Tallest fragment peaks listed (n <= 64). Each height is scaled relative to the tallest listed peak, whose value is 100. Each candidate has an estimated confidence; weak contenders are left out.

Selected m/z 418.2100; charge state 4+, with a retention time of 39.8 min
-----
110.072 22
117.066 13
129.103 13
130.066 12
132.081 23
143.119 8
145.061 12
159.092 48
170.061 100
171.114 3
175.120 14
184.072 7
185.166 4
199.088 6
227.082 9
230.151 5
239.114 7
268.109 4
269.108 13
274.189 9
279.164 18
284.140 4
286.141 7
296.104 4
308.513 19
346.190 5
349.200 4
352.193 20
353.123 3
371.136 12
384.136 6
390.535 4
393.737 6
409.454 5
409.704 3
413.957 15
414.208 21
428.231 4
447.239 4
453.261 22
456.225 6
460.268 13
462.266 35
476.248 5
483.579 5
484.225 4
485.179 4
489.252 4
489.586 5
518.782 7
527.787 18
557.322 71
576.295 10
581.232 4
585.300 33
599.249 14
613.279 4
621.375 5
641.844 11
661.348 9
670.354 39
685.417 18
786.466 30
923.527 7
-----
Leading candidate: WGSGLDMHTKPWVR
Match confidence: very likely, 90%
Other possibilities: none in contention
PTMs: none
Calculated mass: 1668.8195 Da
Precursor mass error: -5.1 ppm
Intensity explained: 69%
Bonds covered: 12 of 13
Protein match: Betaine--homocysteine S-methyltransferase 1 (BHMT, Q93088)
Residues: 331-344
Measured neutral mass: 1668.811 Da
Stretches of unproven order: W1-G2
Marked peaks: y4 557.322, imm W 159.092, y11 2+ 670.354, y7 2+ 462.266, y9 2+ 585.300, y6 786.466, imm H 110.072, y7-H2O 2+ 453.261, p-NH3 4+ iso1 414.208, y8 3+ 352.193, y7 3+ 308.513, y8 2+ 527.787, y5 685.417, y4 2+ 279.164, p-NH3 4+ 413.957, y1 175.120, y3 460.268, int MH 269.108, int GS-CO 117.066, int GS 145.061, y10 2+ 641.844, y9-H2O 2+ 576.295, y2 274.189, y11-H2O 2+ 661.348, int GL-CO 143.119, y8-H2O 2+ 518.782, y7 923.527, int HT 239.114, int GLD 286.141, y6 2+ 393.737, int DMH 384.136, y12 3+ 476.248, int TK 230.151, y11 3+ 447.239, y9 3+ 390.535, y10 3+ 428.231, int PW 284.140, int GL 171.114

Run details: Taxonomy: Homo sapiens. Fragmentation technique: HCD.